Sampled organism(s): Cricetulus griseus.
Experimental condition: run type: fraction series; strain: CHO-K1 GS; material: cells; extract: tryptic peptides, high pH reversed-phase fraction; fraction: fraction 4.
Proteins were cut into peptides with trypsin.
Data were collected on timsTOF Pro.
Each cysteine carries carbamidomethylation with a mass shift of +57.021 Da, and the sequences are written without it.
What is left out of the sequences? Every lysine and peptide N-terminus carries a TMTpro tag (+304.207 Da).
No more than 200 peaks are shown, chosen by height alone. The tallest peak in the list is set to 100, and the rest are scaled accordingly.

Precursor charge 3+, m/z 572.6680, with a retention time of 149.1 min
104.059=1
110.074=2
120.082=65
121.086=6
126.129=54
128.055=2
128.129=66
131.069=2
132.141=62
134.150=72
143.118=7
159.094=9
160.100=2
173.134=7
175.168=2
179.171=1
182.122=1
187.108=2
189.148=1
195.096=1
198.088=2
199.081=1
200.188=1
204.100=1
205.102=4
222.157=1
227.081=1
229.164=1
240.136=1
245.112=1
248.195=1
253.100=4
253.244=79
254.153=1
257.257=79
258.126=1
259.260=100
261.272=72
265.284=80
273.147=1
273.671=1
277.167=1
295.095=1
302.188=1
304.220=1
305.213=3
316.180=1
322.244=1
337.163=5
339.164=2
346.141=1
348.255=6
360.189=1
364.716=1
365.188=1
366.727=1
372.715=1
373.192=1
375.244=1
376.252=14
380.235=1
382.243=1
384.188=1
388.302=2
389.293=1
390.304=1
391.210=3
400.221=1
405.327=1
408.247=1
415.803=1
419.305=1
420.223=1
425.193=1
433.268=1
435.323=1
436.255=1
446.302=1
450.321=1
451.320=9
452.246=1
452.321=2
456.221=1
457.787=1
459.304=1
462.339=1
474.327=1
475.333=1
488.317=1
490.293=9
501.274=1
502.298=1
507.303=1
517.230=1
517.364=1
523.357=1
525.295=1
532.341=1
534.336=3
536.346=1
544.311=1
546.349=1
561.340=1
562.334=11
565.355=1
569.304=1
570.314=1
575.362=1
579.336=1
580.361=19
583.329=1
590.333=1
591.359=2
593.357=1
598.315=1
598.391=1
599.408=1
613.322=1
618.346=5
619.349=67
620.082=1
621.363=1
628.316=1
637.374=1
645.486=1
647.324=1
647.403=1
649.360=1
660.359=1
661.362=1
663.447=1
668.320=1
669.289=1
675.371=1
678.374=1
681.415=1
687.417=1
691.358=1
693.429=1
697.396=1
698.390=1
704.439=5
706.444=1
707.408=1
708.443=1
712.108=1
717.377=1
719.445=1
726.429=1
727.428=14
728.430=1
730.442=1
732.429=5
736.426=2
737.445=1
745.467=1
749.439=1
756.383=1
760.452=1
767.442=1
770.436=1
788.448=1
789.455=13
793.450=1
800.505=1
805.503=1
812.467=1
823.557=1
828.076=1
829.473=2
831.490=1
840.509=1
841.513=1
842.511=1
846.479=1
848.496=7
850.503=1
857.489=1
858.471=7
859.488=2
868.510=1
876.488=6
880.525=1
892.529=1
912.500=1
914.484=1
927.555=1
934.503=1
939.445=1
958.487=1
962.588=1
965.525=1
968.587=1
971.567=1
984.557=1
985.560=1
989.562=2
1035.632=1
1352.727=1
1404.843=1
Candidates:
#1 AWGIGSLFEK (high)
Molecular formula: C69[13C]14H128N14[15N]4O20
Theoretical neutral mass: 1714.9903 Da
Error: -4.8 ppm
Matched intensity: 49%
Backbone bonds with an ion: 9 of 9
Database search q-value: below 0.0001
Protein: Thiopurine S-methyltransferase (Tpmt, A0A8C2LC84)
Position in protein: 228-237
Precursor neutral mass: 1714.982 Da
Stretches of unproven order: none
Fragment annotation:
ion	m/z
imm(F)	120.08
imm(F) M+1	121.09
reporter ion	126.13
reporter ion	128.13
reporter ion	132.14
reporter ion	134.15
imm(W)	159.09
whole tag	305.21
a1	348.26
b1	376.25
y1	451.32
y1 M+1	452.32
a2	534.34
b2-H2O	544.31
b2	562.33
y2	580.36
a3	591.36
b3	619.35
a4	704.44
y3	727.43
y3 M+1	728.43
b4	732.43
b5	789.46
y4	840.51
y4 M+1	841.51
a6	848.50
b6-H2O	858.47
b6	876.49
y5	927.56
b7-H2O	971.57
y6	984.56
y6 M+1	985.56
b7	989.56